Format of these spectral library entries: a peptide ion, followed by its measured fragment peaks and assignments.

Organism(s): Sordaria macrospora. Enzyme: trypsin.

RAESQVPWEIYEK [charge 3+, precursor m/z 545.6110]
125.071	5	?
129.066	2	?
129.102	6	y1-H2O
130.086	3	y1-NH3
136.076	4	immonium Y
147.113	5	y1
159.092	2	immonium W
175.119	2	?
198.087	1	?
199.180	2	?
228.145	1	b2
240.135	1	?
249.159	1	?
256.145	8	internal PW-CO
258.144	4	y2-H2O
276.156	4	y2
277.637	3	b5-H2O 2+
284.139	12	internal PW
293.113	1	internal YE
301.816	4	?
316.128	4	internal WE
357.188	8	b3
406.197	1	internal EIY
413.182	23	internal PWE
426.209	7	b4-H2O
429.214	1	internal WEI
439.219	13	y3
443.235	8	?
444.218	9	b4
461.247	15	?
482.743	11	y7 2+
498.271	3	?
526.265	13	internal PWEI
542.266	3	b9 2+
552.302	10	y4
554.268	3	b5-H2O
555.255	3	b5-NH3
572.279	100	b5
576.242	1	?
626.322	3	?
643.353	43	a6
661.336	4	?
663.332	3	y5-H2O
671.346	30	b6
681.340	21	y5
689.329	5	internal PWEIY
818.372	5	internal PWEIYE
819.387	1	?
867.424	23	y6
946.448	1	?
964.475	55	y7
ID confidence: secure

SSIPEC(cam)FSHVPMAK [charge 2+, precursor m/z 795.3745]
129.102	13	y1-H2O
130.087	7	y1-NH3
147.113	15	y1
159.091	3	?
175.072	10	b2
199.108	12	internal PE-CO
199.180	12	?
201.125	3	y2-NH3
202.082	3	?
218.150	17	y2
221.129	5	?
227.102	17	internal PE
227.176	6	?
242.151	3	?
246.182	10	?
249.124	7	?
270.145	22	b3-H2O
300.138	11	internal PMA
302.114	5	?
349.189	5	y3
355.235	7	?
361.210	5	?
387.133	14	internal PEC(cam)
446.243	97	y4
538.756	9	y9 2+
543.236	5	?
545.311	12	y5
547.288	9	?
550.232	14	?
579.272	11	?
594.275	4	y10-H2O 2+
603.276	10	y10 2+
631.273	10	?
649.296	5	?
651.802	100	y11 2+
666.302	19	?
682.374	10	y6
708.345	7	y12 2+
730.293	12	?
740.286	9	?
758.292	36	internal PEC(cam)FSH
760.313	6	?
767.361	12	?
769.402	22	y7
829.362	16	?
839.360	4	?
857.362	91	?
881.399	15	?
916.469	14	y8
930.404	3	?
964.433	4	?
965.419	7	?
982.441	43	?
1002.456	4	?
1003.447	13	?
1045.429	4	b9
1076.504	30	y9
1085.448	5	?
1116.506	4	?
1144.502	12	b10
1156.491	11	?
1205.536	17	y10
1282.598	4	?
1302.594	79	y11
ID confidence: secure

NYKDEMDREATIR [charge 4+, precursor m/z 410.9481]
119.049	4	?
129.102	19	?
136.076	30	immonium Y
146.059	1	?
147.043	2	?
158.093	4	y1-NH3
175.118	23	y1
181.097	2	?
191.082	1	?
195.129	2	y3 2+
197.337	3	?
216.065	3	?
217.082	5	internal DE-CO
233.092	2	?
245.076	5	internal DE
247.144	2	?
250.119	5	a2
255.108	3	?
271.176	2	y2-NH3
288.202	24	y2
301.795	2	?
302.149	6	?
327.132	8	?
330.144	15	?
344.160	2	?
345.174	1	?
354.145	1	?
372.155	11	?
389.250	18	y3
401.175	3	internal DRE
435.724	2	?
445.169	4	?
449.550	6	?
455.227	6	y11 3+
460.288	8	y4
475.883	3	?
487.182	5	?
504.212	2	b4-NH3
512.910	2	?
551.769	8	y9-H2O 2+
555.251	2	?
571.317	4	y5-H2O
573.262	2	?
574.215	4	?
589.333	6	y5
591.241	3	b9 2+
609.281	5	y10-H2O 2+
616.228	2	?
623.260	2	?
641.255	2	?
727.419	5	y6-H2O
745.432	31	y6
776.284	4	?
842.446	18	y7-H2O
843.426	2	y7-NH3
847.316	2	?
853.306	2	?
860.456	100	y7
973.494	7	y8-H2O
991.497	46	y8
1120.542	22	y9
1235.565	74	y10
1363.656	10	y11
1443.647	4	?
ID confidence: secure